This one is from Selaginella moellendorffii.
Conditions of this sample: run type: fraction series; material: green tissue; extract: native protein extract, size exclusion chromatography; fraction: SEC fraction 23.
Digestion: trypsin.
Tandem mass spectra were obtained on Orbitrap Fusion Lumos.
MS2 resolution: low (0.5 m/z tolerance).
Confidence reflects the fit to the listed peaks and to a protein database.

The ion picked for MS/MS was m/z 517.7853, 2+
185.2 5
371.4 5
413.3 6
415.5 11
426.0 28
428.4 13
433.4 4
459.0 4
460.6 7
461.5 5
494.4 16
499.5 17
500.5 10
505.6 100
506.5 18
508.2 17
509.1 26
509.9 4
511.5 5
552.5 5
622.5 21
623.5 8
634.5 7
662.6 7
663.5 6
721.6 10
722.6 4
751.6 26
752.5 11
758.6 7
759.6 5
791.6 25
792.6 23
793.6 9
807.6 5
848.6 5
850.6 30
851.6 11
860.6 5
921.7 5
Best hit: LAVEQGYVR 99%
Mods: none
Molecular formula: C46H75N13O14
Mass error: +0.4 ppm
Bond coverage: 6 of 8
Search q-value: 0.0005
Taxon: Selaginella moellendorffii
Neutral mass: 1033.556 Da
Residues the ladder does not order: G6-V8
Interpreted peaks: 185.2 (b2), 413.3 (b4), 426.0 (y7 2+), 494.4 (y4), 509.1 (prec-H2O 2+), 622.5 (y5), 623.5 (y5 isotope), 751.6 (y6), 752.5 (y6 isotope), 850.6 (y7), 851.6 (y7 isotope), 860.6 (b8), 921.7 (y8)